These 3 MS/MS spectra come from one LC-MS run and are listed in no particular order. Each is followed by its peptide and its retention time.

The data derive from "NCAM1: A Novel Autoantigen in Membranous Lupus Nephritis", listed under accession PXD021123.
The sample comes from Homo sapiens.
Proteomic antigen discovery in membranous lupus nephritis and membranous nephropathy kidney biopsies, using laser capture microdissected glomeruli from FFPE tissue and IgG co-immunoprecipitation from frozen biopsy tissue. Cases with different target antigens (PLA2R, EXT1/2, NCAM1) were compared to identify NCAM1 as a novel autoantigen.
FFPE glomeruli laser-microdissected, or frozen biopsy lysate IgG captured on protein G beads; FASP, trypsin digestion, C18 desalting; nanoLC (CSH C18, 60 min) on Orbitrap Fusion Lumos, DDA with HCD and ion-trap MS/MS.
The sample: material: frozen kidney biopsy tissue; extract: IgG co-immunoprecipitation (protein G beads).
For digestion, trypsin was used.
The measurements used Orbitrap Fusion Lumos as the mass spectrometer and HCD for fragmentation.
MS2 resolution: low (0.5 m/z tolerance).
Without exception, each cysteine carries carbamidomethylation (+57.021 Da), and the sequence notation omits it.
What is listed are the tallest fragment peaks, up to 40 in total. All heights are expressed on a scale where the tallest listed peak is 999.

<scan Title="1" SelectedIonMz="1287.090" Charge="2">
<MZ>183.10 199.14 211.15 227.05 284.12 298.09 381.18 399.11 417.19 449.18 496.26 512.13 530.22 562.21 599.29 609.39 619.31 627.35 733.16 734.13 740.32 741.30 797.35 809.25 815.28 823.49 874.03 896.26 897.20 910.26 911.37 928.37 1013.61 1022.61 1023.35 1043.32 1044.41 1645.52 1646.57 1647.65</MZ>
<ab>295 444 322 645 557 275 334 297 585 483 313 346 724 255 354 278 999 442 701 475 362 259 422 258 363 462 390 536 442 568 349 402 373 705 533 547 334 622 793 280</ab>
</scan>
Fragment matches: y5 = 619.31 | y13 M+1 = 1646.57 | b5 = 530.22 | y17++ = 1022.61 | y6 = 733.16 | b2 = 227.05 | y13 = 1645.52 | b9-H2O = 910.26 | b3 = 284.12 | y8 = 1043.32 | y7 = 896.26 | y3 = 449.18 | y13++ = 823.49 | a2 = 199.14 | b6 = 627.35 | b9 = 928.37 | y14++ = 874.03 | b7 = 740.32 | b9-H2O M+1 = 911.37 | b5-H2O = 512.13 | y8 M+1 = 1044.41 | b6-H2O = 609.39 | b8-H2O = 809.25 | y4 = 562.21
Proposed peptides:
- ILGMDPLSTPFDNEFYNGLCNR 99%
Recorded at 51.9 min

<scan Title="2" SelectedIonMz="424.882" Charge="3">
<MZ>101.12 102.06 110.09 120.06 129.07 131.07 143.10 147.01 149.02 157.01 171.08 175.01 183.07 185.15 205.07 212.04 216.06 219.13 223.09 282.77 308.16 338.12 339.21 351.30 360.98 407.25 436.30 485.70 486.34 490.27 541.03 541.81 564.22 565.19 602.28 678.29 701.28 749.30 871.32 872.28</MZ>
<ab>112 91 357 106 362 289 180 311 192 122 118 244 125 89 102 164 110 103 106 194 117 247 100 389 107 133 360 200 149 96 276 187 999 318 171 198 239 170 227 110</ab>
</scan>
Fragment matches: y4 = 564.22 | y5++ = 351.30 | y7++ = 436.30 | imm(H) = 110.09 | y4 M+1 = 565.19 | a2 = 147.01 | y2 = 338.12 | b2 or y1 = 175.01 | y5 = 701.28 | y7 = 871.32 | y8++ = 485.70 | y4++ = 282.77 | b2-H2O or y1-H2O = 157.01 | y7 M+1 = 872.28
Proposed peptides:
- SSQVGLHPEYR 99%
Recorded at 14.4 min

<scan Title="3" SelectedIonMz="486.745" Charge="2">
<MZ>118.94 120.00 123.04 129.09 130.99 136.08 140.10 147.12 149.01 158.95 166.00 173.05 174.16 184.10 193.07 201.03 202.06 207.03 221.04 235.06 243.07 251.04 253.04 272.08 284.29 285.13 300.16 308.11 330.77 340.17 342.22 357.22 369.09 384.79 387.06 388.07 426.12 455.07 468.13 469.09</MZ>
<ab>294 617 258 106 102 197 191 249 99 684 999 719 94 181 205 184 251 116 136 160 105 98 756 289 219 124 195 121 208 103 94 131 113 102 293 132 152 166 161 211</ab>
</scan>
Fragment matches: y1 = 166.00 | y2 = 253.04 | a2 = 173.05 | imm(W) = 158.95 | imm(F) = 120.00 | b3 = 387.06 | imm(Y) = 136.08 | b2 = 201.03 | b3-H2O = 369.09
Proposed peptides:
- SLWIGYSF 95%
Recorded at 51.8 min